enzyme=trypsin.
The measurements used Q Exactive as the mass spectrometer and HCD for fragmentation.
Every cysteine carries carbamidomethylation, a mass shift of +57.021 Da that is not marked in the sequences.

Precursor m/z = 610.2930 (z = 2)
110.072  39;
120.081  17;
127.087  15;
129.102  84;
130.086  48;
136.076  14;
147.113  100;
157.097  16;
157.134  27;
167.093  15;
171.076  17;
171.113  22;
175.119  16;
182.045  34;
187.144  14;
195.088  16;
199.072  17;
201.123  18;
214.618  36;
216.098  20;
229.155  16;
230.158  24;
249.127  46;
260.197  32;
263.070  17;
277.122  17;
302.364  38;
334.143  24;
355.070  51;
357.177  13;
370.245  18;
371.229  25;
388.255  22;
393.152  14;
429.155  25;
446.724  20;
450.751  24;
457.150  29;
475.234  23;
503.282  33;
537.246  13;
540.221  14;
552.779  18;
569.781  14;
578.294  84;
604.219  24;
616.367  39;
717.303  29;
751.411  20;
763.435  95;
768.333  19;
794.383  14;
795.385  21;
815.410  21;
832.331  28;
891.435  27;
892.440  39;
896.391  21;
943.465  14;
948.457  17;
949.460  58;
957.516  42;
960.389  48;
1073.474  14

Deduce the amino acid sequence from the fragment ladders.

A neutral mass of 1218.571 Da follows from the precursor at m/z 610.2930 with charge 2+.

Starting from water plus a proton (19.018), the y series reads from the C-terminus:
y1 147.113: +128.095 = K
y2 260.197: +113.084 = L/I
y3 388.255: +128.058 = Q
y4 503.282: +115.027 = D
y5 616.367: +113.085 = L/I
y6 763.435: +147.068 = F
y8 957.516: +194.081 = a gap consistent with G + H
Going from the last y ion to the whole peptide (MH+): 262.06 = a gap consistent with D + M(+15.99), or M + M

b series read N-terminus first; origin at a proton (1.007):
b2 263.070: +262.063 = a gap consistent with D + M(+15.99), or M + M
b4 457.150: +194.080 = a gap consistent with G + H
b5 604.219: +147.069 = F
b6 717.303: +113.084 = L/I
b7 832.331: +115.028 = D
b8 960.389: +128.058 = Q
b9 1073.474: +113.085 = L/I
Spacing between the final b ion and MH+ minus water: 128.09 = K

Putting the steps together: (262.063 Da)(194.080 Da)FLDQLK. This is not a full sequence. Leu and Ile weigh the same, so both are written L.

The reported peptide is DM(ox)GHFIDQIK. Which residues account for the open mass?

- DM(ox): calculated 262.062, observed 262.063
- GH: calculated 194.080, observed 194.080
Its calculated mass is 1218.570 Da, and the precursor gives 1218.571.

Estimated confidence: very strong, 99%
Peaks accounted for: 147.113 = y1 +K | 260.197 = y2 +I | 388.255 = y3 +Q | 503.282 = y4 +D | 616.367 = y5 +I | 763.435 = y6 +F | 450.751 = y7++ +H | 957.516 = y8 +G | 552.779 = y9++ +M(ox) | 263.070 = b2 +DM(ox) | 457.150 = b4 +GH | 604.219 = b5 +F | 717.303 = b6 +I | 832.331 = b7 +D | 960.389 = b8 +Q | 1073.474 = b9 +I | 129.102 = y1-H2O | 130.086 = y1-NH3 | 370.245 = y3-H2O | 371.229 = y3-NH3 | 199.072 = b2-CH4SO | 393.152 = b4-CH4SO | 540.221 = b5-CH4SO | 768.333 = b7-CH4SO | 896.391 = b8-CH4SO | 429.155 = a4 | 578.294 = parent-CH4SO++ | 167.093 = GH-CO internal | 195.088 = GH internal | 357.177 = IDQ internal | 110.072 = imm. H | 120.081 = imm. F